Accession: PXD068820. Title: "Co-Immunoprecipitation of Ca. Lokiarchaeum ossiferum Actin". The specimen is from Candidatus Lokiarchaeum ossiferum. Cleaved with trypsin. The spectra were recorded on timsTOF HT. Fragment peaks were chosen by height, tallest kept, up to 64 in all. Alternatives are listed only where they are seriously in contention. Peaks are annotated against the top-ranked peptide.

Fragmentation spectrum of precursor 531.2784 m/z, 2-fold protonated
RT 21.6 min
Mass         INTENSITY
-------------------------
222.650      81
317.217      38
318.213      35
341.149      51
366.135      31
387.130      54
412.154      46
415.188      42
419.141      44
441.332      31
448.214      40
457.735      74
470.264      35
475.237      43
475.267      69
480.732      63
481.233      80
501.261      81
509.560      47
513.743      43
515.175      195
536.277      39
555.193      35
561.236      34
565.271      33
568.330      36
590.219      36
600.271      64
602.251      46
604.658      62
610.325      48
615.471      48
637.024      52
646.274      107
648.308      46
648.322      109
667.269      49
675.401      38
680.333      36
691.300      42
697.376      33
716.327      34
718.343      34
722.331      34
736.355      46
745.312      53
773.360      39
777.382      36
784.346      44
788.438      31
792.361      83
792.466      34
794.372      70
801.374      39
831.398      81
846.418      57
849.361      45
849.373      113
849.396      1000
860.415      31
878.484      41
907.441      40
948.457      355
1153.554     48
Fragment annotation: 849.396 y9; 948.457 y10; 648.322 y6; 792.361 y8; 831.398 y9-H2O; 501.261 b6; 419.141 internal SSDE; 317.217 y3
Sequences that fit:
* IVGGSSDEIGK [99%]
Elemental formula: C44H76N12O18
Theoretical neutral mass: 1060.5401 Da
Explained intensity: 39%
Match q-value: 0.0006
Protein match: UDP-N-acetyl-D-mannosamine dehydrogenase (NEF87_004315, A0ABY6HWZ4)
Residues: 185-195
Precursor neutral mass: 1060.542 Da
Stretches of unproven order: G4-S5, D7-E8, I9-K11